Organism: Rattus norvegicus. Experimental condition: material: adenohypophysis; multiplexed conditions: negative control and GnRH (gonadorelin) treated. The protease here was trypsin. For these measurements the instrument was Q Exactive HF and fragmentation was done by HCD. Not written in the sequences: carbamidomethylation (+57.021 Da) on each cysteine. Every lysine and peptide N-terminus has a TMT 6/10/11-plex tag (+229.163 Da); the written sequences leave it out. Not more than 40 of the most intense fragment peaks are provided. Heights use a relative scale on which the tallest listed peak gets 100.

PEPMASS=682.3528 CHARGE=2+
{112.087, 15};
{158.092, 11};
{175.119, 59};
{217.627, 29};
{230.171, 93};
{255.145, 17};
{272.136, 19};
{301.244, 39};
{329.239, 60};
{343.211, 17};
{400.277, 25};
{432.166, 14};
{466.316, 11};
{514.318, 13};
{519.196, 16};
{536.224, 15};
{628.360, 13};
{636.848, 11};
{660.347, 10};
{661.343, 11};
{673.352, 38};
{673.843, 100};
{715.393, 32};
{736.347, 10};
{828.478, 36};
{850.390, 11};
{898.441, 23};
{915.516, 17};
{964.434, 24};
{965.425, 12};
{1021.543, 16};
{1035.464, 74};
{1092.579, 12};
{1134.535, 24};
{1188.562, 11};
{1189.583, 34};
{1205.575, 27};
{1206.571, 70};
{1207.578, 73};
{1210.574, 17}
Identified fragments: 175.119 (y1) | 536.224 (y4) | 736.347 (y6) | 850.390 (y7) | 964.434 (y8) | 1035.464 (y9) | 329.239 (b1) | 400.277 (b2) | 514.318 (b3) | 628.360 (b4) | 715.393 (b5) | 828.478 (b6) | 915.516 (b7) | 1189.583 (b9) | 158.092 (y1-NH3) | 272.136 (y2-NH3) | 432.166 (y3-NH3) | 519.196 (y4-NH3) | 301.244 (a1) | 673.352 (precursor-H2O(2+)) | 673.843 (precursor-NH3(2+)) | 112.087 (R-NH3 immonium) | 230.171 (intact tag)
ID: VANNSISCNR, probability 0.99
Modified residues: only the fixed ones | Share of listed intensity explained: 66% | Bond coverage: 8 of 9 | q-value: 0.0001 | Species: Rattus norvegicus | Precursor neutral mass: 1362.691 Da | Order taken from the database: C8-N9